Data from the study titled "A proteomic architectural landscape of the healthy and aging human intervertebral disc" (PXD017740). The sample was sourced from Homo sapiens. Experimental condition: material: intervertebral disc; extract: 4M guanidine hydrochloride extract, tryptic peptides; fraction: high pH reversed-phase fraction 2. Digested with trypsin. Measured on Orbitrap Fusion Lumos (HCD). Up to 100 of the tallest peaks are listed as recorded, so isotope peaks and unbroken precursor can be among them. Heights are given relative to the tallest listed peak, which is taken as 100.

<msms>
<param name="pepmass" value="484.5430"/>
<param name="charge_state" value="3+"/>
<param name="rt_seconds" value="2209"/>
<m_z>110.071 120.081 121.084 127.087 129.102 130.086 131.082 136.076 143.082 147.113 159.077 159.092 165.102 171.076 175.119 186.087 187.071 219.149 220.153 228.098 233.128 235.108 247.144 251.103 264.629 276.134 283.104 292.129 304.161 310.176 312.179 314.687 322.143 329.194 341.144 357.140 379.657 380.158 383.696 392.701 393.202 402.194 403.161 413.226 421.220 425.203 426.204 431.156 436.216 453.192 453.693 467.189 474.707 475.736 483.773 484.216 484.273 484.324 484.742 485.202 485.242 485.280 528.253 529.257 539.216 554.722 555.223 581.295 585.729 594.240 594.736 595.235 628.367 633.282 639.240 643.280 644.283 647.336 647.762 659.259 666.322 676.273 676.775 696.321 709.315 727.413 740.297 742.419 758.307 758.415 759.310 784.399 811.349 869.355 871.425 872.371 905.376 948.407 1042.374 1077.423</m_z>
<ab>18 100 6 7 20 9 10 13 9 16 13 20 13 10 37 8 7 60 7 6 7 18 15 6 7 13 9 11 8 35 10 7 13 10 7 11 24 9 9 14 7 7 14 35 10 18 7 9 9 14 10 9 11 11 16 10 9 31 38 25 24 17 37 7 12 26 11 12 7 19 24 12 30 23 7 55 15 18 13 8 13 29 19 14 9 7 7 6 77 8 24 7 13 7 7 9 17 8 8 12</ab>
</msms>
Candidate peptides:
  VFQGN[+0.9840]FDN[+0.9840]DTHR: confident, 99%
Modifications: deamidation on N5 and deamidation on N8
Monoisotopic mass: 1450.6113 Da
Error: -2.9 ppm
Intensity explained: 44%
From protein: EGF-like repeat and discoidin I-like domain-containing protein 3 (EDIL3, O43854)
Protein's organism: Homo sapiens
Measured neutral mass: 1450.607 Da
Fragment assignments: 120.08 imm(F), 758.31 y6+, 219.15 a2+, 643.28 y5+, 528.25 y4+, 175.12 y1+, 413.23 y3+, 379.66 y6++, 594.74 y10-NH3++, 759.31 y6+ isotope, 594.24 y10-H2O++, 110.07 imm(H), 905.38 y7+, 644.28 y5+ isotope, 247.14 b2+, 453.19 y7++, 276.13 int FQ, 322.14 y5++, 1077.42 y9+, 595.24 y10-NH3++ isotope, 539.22 y9++, 312.18 y2+, 453.69 y7++ isotope, 380.16 y6++ isotope, 186.09 int QG, 264.63 y4++, 220.15 a2+ isotope, 529.26 y4+ isotope, 740.30 y6-H2O+, 121.08 imm(F) isotope